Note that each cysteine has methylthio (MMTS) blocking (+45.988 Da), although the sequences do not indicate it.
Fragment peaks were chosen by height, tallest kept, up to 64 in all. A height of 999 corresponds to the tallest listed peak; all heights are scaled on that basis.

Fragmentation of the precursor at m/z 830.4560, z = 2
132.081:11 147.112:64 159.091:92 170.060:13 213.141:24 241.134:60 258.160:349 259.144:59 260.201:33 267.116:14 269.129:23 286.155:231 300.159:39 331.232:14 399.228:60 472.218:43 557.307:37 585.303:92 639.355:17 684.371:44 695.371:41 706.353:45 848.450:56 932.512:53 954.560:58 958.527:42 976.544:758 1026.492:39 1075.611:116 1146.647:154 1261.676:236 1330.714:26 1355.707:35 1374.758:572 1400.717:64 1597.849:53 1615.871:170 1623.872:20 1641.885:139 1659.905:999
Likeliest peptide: no reliable match
Precursor neutral mass: 1658.897 Da

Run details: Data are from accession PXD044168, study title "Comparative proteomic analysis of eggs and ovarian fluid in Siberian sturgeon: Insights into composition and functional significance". The sample analysed here came from Acipenser baerii. Proteolysis was carried out with trypsin. The experiment used Orbitrap Exploris 480 as its mass spectrometer.